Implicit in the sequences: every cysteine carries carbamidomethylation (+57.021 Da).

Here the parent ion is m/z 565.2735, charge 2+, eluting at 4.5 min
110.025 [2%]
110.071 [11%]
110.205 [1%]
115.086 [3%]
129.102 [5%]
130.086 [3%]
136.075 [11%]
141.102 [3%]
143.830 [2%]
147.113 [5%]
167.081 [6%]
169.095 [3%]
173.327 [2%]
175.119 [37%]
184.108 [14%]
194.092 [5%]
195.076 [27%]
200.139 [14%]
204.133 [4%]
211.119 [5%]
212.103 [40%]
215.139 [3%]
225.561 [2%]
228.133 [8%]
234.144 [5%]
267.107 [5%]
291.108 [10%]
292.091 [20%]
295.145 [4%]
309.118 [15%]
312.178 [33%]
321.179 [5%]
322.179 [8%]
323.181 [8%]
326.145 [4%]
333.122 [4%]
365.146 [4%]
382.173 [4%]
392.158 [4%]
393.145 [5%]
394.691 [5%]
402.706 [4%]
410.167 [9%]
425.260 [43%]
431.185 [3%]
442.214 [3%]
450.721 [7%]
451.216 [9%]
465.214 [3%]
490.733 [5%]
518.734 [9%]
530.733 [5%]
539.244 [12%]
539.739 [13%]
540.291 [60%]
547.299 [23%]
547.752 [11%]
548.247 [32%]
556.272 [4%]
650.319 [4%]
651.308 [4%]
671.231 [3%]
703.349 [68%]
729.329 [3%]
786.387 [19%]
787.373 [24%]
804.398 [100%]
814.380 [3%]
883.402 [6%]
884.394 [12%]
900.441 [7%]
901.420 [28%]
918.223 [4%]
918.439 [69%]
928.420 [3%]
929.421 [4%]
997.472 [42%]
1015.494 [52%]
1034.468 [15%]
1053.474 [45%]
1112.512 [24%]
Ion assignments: 110.071 -> imm. H, 136.075 -> imm. Y, 175.119 -> y_1, 184.108 -> a_2, 194.092 -> b_2-H2O, 195.076 -> b_2-NH3, 212.103 -> b_2, 309.118 -> b_3-NH3, 312.178 -> y_2, 326.145 -> b_3, 402.706 -> y_6++, 410.167 -> b_4-NH3, 425.260 -> y_3, 450.721 -> y_7-H2O++, 451.216 -> y_7-NH3++, 540.291 -> y_4, 556.272 -> precursor-H2O++, 703.349 -> y_5, 786.387 -> y_6-H2O, 787.373 -> y_6-NH3, 804.398 -> y_6, 900.441 -> y_7-H2O, 901.420 -> y_7-NH3, 918.439 -> y_7, 997.472 -> y_8-H2O, 1015.494 -> y_8
Leading candidate: NPNTYDIHR
Confidence: 99%
Formula: C48H72N16O16
Calculated monoisotopic mass: 1128.5312 Da
Explained intensity: 64%
Backbone bonds with an ion: 8 of 8

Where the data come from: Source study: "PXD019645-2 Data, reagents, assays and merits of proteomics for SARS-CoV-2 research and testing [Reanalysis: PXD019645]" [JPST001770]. Enzyme used for proteolysis: trypsin. The spectra were recorded on Orbitrap Fusion Lumos.